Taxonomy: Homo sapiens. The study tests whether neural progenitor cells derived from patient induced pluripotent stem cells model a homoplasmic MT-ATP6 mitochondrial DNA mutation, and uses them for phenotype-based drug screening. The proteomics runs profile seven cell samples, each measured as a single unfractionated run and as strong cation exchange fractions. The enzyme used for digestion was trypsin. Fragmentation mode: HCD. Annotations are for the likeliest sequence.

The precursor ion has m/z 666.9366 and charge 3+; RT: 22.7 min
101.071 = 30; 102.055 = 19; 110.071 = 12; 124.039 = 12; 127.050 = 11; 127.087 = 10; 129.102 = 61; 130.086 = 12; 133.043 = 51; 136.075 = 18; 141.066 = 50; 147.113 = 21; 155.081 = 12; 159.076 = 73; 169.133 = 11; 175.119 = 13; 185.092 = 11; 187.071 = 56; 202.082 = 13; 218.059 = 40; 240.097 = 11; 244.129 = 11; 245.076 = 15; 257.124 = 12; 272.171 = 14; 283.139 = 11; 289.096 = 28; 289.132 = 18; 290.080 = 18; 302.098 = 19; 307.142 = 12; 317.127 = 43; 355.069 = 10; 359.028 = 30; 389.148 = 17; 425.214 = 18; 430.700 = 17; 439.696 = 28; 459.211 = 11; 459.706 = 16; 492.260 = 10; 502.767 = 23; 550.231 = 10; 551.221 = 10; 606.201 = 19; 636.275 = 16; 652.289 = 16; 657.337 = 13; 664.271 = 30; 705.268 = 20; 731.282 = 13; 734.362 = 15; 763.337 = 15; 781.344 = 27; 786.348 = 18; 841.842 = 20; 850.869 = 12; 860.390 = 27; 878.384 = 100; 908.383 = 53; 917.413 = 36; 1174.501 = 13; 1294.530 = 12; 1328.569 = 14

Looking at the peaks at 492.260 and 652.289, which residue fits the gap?
Subtraction gives 160.029, which matches the residue mass of cysteine (C) with carbamidomethylation (160.031).

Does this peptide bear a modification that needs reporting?
The answer is yes: carbamidomethylation on C1, carbamidomethylation on C4, carbamidomethylation on C7, carbamidomethylation on C12 and carbamidomethylation on C15.

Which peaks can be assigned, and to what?
imm(Q) 101.071; imm(E) 102.055; y1-H2O 129.102; y1-NH3 130.086; a1 133.043; y1 147.113; b2 218.059; a3 289.132; y2 307.142; b3 317.127; VC[Carbamidomethyl]E internal 389.148; y7²⁺ 439.696; y4 492.260; b5 606.201; y5 652.289; b6 705.268; y13²⁺ 841.842; y7 878.384; y10 1294.530

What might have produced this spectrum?
C[Carbamidomethyl]GVC[Carbamidomethyl]EVC[Carbamidomethyl]QQPEC[Carbamidomethyl]GKC[Carbamidomethyl]K (99%)

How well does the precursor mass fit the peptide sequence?
theoretical_mz=666.9368; error=-0.3 ppm.

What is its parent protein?
DNA (cytosine-5)-methyltransferase 1 (DNMT1, P26358), residues 653 to 668.